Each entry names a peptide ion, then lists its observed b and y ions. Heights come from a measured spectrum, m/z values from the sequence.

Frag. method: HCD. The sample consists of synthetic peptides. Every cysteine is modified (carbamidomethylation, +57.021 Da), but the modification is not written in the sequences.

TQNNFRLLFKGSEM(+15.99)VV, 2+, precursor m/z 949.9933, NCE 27
230.114	19	b(2)
364.190	13	y(3)
458.199	13	b(4)
637.286	16	y(6)
660.365	14	b(11)²⁺
761.369	22	b(6)
765.381	15	y(7)
768.402	27	b(13)²⁺
835.440	23	y(14)²⁺
841.920	30	b(14)²⁺
874.453	14	b(7)
891.454	100	b(15)²⁺
912.450	33	y(8)
987.537	55	b(8)
1134.605	65	b(9)
1262.700	65	b(10)
1319.722	18	b(11)

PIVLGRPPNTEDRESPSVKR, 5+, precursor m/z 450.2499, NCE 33
175.119	15	y(1)
211.144	16	b(2)
293.687	2	y(5)²⁺
303.214	5	y(2)
310.213	4	b(3)
318.713	1	b(6)²⁺
337.203	1	y(6)²⁺
358.528	4	y(9)³⁺
402.282	4	y(3)
479.775	4	y(8)²⁺
489.314	5	y(4)
537.289	9	y(9)²⁺
537.941	8	y(14)³⁺
554.625	2	b(15)³⁺
586.367	3	y(5)
608.982	67	y(16)³⁺
646.677	100	y(17)³⁺
652.334	3	y(11)²⁺
673.399	2	y(6)
679.699	22	y(18)³⁺
709.355	3	y(12)²⁺
757.882	4	y(13)²⁺
802.442	2	y(7)
806.408	13	y(14)²⁺

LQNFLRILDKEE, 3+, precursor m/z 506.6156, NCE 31
148.060	7	y(1)
242.150	28	b(2)
277.103	5	y(2)
356.193	3	b(3)
386.727	2	b(6)²⁺
405.198	14	y(3)
451.751	6	y(7)²⁺
503.261	1	b(4)
508.293	13	y(8)²⁺
520.225	12	y(4)
557.324	3	b(9)²⁺
581.827	17	y(9)²⁺
633.309	5	y(5)
638.848	100	y(10)²⁺
702.878	35	y(11)²⁺
746.393	2	y(6)
772.446	2	b(6)
885.531	4	b(7)
902.494	3	y(7)
1015.578	5	y(8)
1113.641	1	b(9)
1162.647	2	y(9)
1276.690	1	y(10)

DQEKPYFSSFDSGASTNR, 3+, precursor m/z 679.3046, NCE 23
175.119	7	y(1)
244.093	25	b(2)
289.162	7	y(2)
346.670	10	y(7)²⁺
373.135	17	b(3)
390.210	18	y(3)
404.183	4	y(8)²⁺
454.711	6	b(7)²⁺
477.242	69	y(4)
477.717	13	y(9)²⁺
498.227	8	b(8)²⁺
501.230	8	b(4)
521.233	8	y(10)²⁺
541.743	2	b(9)²⁺
548.279	37	y(5)
564.749	6	y(11)²⁺
598.283	3	b(5)
605.300	90	y(6)
615.277	5	b(10)²⁺
638.284	2	y(12)²⁺
672.791	24	b(11)²⁺
692.332	90	y(7)
716.307	13	b(12)²⁺
744.818	5	b(13)²⁺
761.346	11	b(6)
768.342	7	y(14)²⁺
807.359	100	y(8)
832.389	6	y(15)²⁺
896.910	14	y(16)²⁺
908.415	22	b(7)
954.428	24	y(9)
995.447	16	b(8)
1041.460	9	y(10)
1082.479	24	b(9)
1128.492	7	y(11)
1229.547	5	b(10)
1344.574	6	b(11)

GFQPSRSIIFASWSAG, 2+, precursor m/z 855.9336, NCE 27
205.097	14	b(2)
234.108	25	y(3)
333.156	16	b(3)
420.188	27	y(4)
567.309	31	b(10)²⁺
602.827	30	b(11)²⁺
646.343	24	b(12)²⁺
739.383	14	b(13)²⁺
873.458	25	b(8)
986.542	100	b(9)
1133.610	49	b(10)
1204.647	70	b(11)
1291.679	67	b(12)
1378.711	27	y(13)

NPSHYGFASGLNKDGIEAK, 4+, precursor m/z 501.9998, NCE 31
147.113	32	y(1)
212.103	3	b(2)
218.150	35	y(2)
347.193	6	y(3)
377.872	6	y(11)³⁺
380.714	3	y(7)²⁺
436.194	3	b(4)
437.735	18	y(8)²⁺
494.277	11	y(9)²⁺
517.298	17	y(5)
522.788	40	y(10)²⁺
566.304	100	y(11)²⁺
569.621	11	y(16)³⁺
596.616	3	b(17)³⁺
598.632	7	y(17)³⁺
601.822	36	y(12)²⁺
630.983	21	y(18)³⁺
632.325	26	y(6)
656.279	4	b(6)
675.357	15	y(13)²⁺
703.867	22	y(14)²⁺
760.420	7	y(7)
785.399	16	y(15)²⁺
803.347	3	b(7)
853.928	3	y(16)²⁺
874.463	12	y(8)